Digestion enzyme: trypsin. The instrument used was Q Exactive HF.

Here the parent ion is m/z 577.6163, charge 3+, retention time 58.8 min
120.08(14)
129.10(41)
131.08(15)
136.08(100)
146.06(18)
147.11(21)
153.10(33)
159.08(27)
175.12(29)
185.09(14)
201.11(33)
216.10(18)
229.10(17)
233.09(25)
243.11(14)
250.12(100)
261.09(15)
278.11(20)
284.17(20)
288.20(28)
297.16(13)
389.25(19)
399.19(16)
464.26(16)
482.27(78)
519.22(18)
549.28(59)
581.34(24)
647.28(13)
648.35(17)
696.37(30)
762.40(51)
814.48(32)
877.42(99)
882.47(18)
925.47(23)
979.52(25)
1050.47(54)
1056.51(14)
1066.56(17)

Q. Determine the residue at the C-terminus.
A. Lysine, i.e. K.

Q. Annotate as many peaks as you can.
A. y1-H2O at 129.10, a2 at 131.08, imm Y at 136.08, y1 at 147.11, b2 at 159.08, b3 at 216.10, y2 at 284.17, internal-PSVD at 399.19, y4-H2O at 464.26, y4 at 482.27, b6-H2O at 519.22, y5 at 581.34, b7-H2O at 647.28, y6 at 696.37, y8 at 882.47, y9 at 979.52, y10 at 1066.56

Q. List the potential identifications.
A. TGGTGYQSPSVDVPTHK
How sure: firm

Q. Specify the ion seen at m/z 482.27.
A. The m/z 482.27 peak is y4, meaning the last 4 residues (PTHK), charge 1+.

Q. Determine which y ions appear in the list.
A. y1, y2, y4, y5, y6, y8, y9 and y10.